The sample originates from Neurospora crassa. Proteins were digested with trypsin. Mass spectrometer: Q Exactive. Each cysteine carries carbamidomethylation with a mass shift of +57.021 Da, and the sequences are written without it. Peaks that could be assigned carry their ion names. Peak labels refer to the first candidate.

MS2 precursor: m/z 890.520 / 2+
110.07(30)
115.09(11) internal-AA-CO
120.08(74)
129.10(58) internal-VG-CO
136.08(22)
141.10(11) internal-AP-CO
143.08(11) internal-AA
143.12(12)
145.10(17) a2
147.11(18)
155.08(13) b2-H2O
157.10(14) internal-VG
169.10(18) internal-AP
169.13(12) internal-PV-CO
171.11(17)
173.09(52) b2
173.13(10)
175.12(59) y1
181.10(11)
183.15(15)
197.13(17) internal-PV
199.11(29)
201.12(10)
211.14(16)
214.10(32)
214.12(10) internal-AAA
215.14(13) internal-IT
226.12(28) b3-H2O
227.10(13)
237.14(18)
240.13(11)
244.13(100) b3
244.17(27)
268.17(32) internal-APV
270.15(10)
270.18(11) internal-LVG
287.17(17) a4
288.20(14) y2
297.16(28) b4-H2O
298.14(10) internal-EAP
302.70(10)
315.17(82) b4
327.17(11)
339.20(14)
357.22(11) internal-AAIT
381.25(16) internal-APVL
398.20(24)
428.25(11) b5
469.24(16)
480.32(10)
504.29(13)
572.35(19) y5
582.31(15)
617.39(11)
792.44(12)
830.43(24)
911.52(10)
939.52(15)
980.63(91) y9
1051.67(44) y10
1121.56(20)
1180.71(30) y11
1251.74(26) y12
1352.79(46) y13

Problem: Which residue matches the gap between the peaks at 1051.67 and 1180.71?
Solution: Taking the difference yields 129.04, in agreement with glutamate (E), residue mass 129.04.

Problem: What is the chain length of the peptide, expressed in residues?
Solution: A total of 18 residues.

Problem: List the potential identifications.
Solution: TAAAITAEAPVLVGNLLR
Match probability: 99%
Other possibilities: -

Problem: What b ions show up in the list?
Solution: b2, b3, b4 and b5.

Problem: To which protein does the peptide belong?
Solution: Uncharacterized protein (NCU07112, Q7S663), residues 352 to 369.

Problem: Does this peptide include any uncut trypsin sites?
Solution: No.

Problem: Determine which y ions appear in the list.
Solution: y1, y2, y5, y9, y10, y11, y12 and y13.